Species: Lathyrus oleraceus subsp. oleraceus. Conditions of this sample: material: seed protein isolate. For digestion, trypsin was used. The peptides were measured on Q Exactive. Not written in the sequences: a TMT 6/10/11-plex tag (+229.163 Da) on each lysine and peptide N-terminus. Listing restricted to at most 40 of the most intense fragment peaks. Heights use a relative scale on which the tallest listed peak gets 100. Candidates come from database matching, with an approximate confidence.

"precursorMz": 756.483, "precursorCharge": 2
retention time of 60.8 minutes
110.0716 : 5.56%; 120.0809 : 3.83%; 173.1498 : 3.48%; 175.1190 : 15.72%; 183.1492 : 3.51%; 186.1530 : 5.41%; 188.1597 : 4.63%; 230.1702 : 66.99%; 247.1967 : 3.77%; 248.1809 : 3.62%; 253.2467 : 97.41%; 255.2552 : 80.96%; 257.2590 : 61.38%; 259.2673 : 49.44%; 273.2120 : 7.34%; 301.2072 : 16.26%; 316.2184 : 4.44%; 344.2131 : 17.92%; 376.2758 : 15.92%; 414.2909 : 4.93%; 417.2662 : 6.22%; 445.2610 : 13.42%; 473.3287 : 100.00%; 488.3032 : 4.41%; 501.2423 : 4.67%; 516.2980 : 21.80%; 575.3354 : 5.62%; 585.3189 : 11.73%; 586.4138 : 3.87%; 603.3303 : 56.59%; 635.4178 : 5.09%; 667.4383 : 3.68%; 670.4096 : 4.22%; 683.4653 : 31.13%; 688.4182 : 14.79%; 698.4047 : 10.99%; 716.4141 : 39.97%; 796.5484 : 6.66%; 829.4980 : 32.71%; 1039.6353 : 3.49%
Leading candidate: NTASILPLPK - probable, 90% / NTASLLPLPK - outside chance, 5%
Mods: only the fixed ones | Formula: C64[13C]8H124N14[15N]2O18 | Theoretical neutral mass: 1510.9489 Da | Explained intensity: 55% | Bond coverage: 9 of 9 | Order taken from the database: none
Labelled peaks under the best match:
230.17  whole tag
316.22  a1
344.21  b1
376.28  y1
417.27  a2
445.26  b2
473.33  y2
488.30  a3
516.30  b3
575.34  a4
585.32  b4-18
586.41  y3
603.33  b4
683.47  y4
688.42  a5
698.40  b5-18
716.41  b5
796.55  y5
829.50  b6
1039.64  b8